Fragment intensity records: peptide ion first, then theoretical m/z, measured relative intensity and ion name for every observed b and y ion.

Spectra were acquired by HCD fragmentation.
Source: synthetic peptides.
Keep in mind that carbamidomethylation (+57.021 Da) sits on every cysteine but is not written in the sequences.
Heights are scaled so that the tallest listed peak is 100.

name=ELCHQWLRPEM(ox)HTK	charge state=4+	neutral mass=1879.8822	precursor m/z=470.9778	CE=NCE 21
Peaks
(457.729;12) y7²⁺, (493.582;44) y11³⁺, (514.271;31) y8²⁺, (546.926;100) y12³⁺, (578.933;6) b13³⁺, (584.620;6) y13³⁺, (607.311;6) y9²⁺
END

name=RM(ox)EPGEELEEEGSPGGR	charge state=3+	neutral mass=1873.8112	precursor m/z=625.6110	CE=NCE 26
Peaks
(193.611;11) y4²⁺, (232.140;2) y2, (289.162;5) y3, (304.144;2) b2, (358.655;5) b6²⁺, (386.215;62) y4, (394.680;5) y8²⁺, (423.177;24) b7²⁺, (433.186;18) b3, (459.202;5) y9²⁺
(473.247;25) y5, (479.719;22) b8²⁺, (515.744;4) y10²⁺, (530.268;100) y6, (544.240;34) b9²⁺, (587.261;6) b5, (608.761;33) b10²⁺, (659.311;56) y7, (673.282;17) b11²⁺, (701.793;10) b12²⁺
(716.303;25) b6, (721.823;2) y14²⁺, (745.309;6) b13²⁺, (788.353;57) y8, (845.346;83) b7, (917.396;32) y9, (958.430;41) b8, (1030.480;4) y10, (1087.472;26) b9, (1216.515;7) b10
END

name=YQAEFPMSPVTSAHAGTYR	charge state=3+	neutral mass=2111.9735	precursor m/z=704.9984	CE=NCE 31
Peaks
(175.119;10) y1, (292.129;64) b2, (338.182;2) y2, (352.677;3) y6²⁺, (363.166;22) b3, (431.712;3) y8²⁺, (482.236;11) y9²⁺, (492.209;7) b4, (496.251;10) y4, (531.770;3) y10²⁺
(567.289;14) y5, (580.296;47) y11²⁺, (623.812;21) y12²⁺, (639.277;3) b5, (689.333;8) y13²⁺, (704.347;19) y6, (737.859;71) y14²⁺, (775.385;12) y7, (811.393;27) y15²⁺, (862.417;28) y8
(875.914;2) y16²⁺, (911.433;5) y17²⁺, (954.403;1) b8, (963.464;44) y9, (1062.533;8) y10, (1159.585;100) y11, (1246.617;19) y12, (1377.658;6) y13, (1474.711;7) y14
END

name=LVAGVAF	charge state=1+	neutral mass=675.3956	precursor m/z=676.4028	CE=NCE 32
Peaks
(166.086;15) y1, (213.160;37) b2, (237.123;41) y2, (284.197;13) b3, (341.218;100) b4, (440.287;18) b5, (464.250;5) y5, (511.324;6) b6
END

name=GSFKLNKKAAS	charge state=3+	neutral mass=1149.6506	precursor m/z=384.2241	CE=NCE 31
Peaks
(106.050;57) y1, (145.061;66) b2, (177.087;12) y2, (366.224;13) y7²⁺, (376.219;25) y4, (430.272;69) y8²⁺, (452.274;42) b8²⁺, (487.793;43) b9²⁺, (503.806;100) y9²⁺, (504.314;56) y5
(523.311;22) b10²⁺, (533.308;31) b5, (547.322;6) y10²⁺, (618.357;20) y6, (647.351;11) b6, (731.441;37) y7, (775.446;14) b7
END

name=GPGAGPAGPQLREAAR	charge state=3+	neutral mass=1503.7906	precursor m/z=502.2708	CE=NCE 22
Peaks
(155.081;7) b2, (212.103;7) b3, (283.140;22) b4, (340.162;16) b5, (470.770;2) y8²⁺, (499.281;8) y9²⁺, (508.251;2) b7, (534.799;1) y10²⁺, (583.325;67) y11²⁺, (611.836;100) y12²⁺
(647.355;17) y13²⁺, (675.865;53) y14²⁺
END

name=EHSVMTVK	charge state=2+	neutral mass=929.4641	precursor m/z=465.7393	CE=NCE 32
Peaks
(147.113;85) y1, (246.181;28) y2, (267.109;83) b2, (347.229;26) y3, (354.141;14) b3, (453.209;8) b4, (478.269;31) y4, (577.338;24) y5, (584.250;13) b5, (664.370;100) y6
END

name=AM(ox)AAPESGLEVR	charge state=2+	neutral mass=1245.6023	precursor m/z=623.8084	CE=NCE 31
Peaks
(175.119;3) y1, (219.080;28) b2, (274.187;5) y2, (290.117;56) b3, (361.154;13) b4, (443.735;8) y8²⁺, (573.336;2) y5, (660.367;8) y6, (789.410;3) y7, (886.463;100) y8
(957.500;13) y9, (1028.537;26) y10
END

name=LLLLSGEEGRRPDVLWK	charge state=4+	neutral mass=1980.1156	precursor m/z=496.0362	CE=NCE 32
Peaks
(147.113;9) y1, (227.175;38) b2, (333.192;4) y2, (340.259;4) b3, (481.256;2) y12³⁺, (510.267;19) y13³⁺, (545.345;4) y4, (547.962;42) y14³⁺, (563.828;3) y9²⁺, (585.656;100) y15³⁺
(623.351;17) y16³⁺, (628.349;2) y10²⁺, (721.381;5) y12²⁺, (764.897;48) y13²⁺, (768.431;2) b14²⁺, (821.439;25) y14²⁺, (877.981;3) y15²⁺
END

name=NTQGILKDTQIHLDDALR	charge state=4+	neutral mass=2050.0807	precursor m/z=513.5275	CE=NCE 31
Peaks
(175.119;28) y1, (216.098;19) b2, (288.203;10) y2, (359.240;39) y3, (401.178;4) b4, (420.222;44) y7²⁺, (474.267;29) y4, (475.588;32) y12³⁺, (476.764;21) y8²⁺, (486.261;4) b9²⁺
(513.283;100) y13³⁺, (540.793;8) y9²⁺, (550.977;4) y14³⁺, (569.984;81) y15³⁺, (589.294;69) y5, (591.317;37) y10²⁺, (612.671;17) y16³⁺, (646.353;24) y17³⁺, (648.831;81) y11²⁺, (675.362;4) b12²⁺
(702.378;83) y6, (712.878;62) y12²⁺, (769.420;39) y13²⁺, (825.962;3) y14²⁺, (839.437;56) y7, (854.473;16) y15²⁺, (952.521;16) y8, (1181.627;3) y10, (1296.654;3) y11
END

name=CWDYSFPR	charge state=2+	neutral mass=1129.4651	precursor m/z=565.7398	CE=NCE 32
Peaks
(175.119;5) y1, (272.172;15) y2, (347.117;10) b2, (419.240;10) y3, (462.144;15) b3, (506.272;30) y4, (669.336;48) y5, (784.362;100) y6, (970.442;13) y7
END